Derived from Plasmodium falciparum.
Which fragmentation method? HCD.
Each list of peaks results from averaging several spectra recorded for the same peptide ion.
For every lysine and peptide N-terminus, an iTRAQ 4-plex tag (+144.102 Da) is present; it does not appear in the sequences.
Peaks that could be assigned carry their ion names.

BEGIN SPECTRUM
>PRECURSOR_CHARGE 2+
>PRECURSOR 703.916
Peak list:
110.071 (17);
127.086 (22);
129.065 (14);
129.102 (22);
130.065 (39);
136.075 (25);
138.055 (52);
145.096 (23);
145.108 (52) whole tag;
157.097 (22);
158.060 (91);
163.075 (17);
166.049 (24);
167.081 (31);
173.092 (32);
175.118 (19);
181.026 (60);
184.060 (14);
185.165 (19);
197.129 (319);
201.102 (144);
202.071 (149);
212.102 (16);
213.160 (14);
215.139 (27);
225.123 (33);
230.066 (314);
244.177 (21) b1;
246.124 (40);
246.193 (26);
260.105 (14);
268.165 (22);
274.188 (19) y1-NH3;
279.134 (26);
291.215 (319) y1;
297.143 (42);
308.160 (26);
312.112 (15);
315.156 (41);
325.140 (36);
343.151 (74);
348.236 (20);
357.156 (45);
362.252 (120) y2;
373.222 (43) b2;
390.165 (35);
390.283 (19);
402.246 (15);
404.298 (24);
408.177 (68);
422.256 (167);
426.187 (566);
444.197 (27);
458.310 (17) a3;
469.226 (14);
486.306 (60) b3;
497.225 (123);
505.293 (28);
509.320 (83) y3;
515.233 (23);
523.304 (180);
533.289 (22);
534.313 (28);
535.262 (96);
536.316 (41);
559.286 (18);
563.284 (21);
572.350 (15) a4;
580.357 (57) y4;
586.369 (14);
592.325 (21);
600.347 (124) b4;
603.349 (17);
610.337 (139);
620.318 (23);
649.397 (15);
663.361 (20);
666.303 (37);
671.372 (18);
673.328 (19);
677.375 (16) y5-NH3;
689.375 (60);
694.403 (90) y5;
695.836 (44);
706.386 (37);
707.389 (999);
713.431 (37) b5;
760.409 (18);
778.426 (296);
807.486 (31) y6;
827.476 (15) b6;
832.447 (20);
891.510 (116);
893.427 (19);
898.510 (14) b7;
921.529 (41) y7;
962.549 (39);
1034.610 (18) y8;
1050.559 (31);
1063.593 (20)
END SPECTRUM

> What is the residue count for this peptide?
Residues: 10.

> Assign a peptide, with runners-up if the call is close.
VEINLNAFAK - 99%

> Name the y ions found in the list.
y1, y2, y3, y4, y5, y6, y7 and y8.

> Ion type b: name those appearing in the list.
b1, b2, b3, b4, b5, b6 and b7.

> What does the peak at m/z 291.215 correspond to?
For m/z 291.215, the assignment is y1: the last residue (K), charge 1+.